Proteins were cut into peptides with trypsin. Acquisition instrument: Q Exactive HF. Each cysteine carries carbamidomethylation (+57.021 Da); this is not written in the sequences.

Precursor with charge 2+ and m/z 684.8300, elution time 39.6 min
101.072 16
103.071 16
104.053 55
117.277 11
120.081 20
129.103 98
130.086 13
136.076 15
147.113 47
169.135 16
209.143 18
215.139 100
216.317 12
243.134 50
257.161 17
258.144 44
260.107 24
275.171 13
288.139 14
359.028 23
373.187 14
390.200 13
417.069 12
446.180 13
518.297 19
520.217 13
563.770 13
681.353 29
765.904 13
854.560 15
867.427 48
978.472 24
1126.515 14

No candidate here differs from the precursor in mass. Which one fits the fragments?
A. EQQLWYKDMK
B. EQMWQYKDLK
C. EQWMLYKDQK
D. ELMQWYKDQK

D - ELMQWYKDQK.

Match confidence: highly likely
What each peak is:
m/z 101.072: immonium Q
m/z 104.053: immonium M
m/z 129.103: y1-H2O
m/z 130.086: y1-NH3
m/z 136.076: immonium Y
m/z 147.113: y1
m/z 215.139: a2
m/z 243.134: b2
m/z 257.161: y2-H2O
m/z 258.144: y2-NH3
m/z 260.107: internal MQ
m/z 275.171: y2
m/z 373.187: internal LMQ
m/z 390.200: y3
m/z 518.297: y4
m/z 563.770: y8++
m/z 681.353: y5
m/z 867.427: y6
m/z 978.472: y7-NH3
m/z 1126.515: y8